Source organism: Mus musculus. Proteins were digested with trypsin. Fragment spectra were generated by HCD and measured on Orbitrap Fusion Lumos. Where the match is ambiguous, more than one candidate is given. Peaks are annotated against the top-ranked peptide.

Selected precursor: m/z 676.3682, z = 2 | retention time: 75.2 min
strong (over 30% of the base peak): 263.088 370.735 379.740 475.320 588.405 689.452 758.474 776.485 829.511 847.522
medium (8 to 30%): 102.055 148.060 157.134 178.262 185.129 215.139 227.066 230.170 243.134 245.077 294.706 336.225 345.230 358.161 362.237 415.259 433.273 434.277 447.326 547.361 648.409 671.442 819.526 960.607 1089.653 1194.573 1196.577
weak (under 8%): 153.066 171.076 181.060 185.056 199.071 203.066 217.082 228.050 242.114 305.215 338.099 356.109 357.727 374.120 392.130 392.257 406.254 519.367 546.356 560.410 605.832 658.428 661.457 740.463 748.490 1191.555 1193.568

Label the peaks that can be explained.
148.060 = y1 +E; 263.088 = y2 +D; 392.130 = y3 +E; 362.237 = b1 +[+304.2071]-G; 475.320 = b2 +I; 588.405 = b3 +L; 689.452 = b4 +T; 776.485 = b5 +S; 847.522 = b6 +A; 960.607 = b7 +L; 1089.653 = b8 +E; 245.077 = y2-18; 374.120 = y3-18; 671.442 = b4-18; 758.474 = b5-18; 829.511 = b6-18; 447.326 = a2; 560.410 = a3; 661.457 = a4; 748.490 = a5; 819.526 = a6; 157.134 = internal-AL-28; 185.129 = internal-AL; 215.139 = internal-LT; 243.134 = internal-LE; 358.161 = internal-LED; 102.055 = immonium E; 305.215 = tag ion

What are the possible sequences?
[+304.2071]-GILTSALEDE
Estimated confidence: confident, 99%

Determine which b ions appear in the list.
b1, b2, b3, b4, b5, b6, b7 and b8.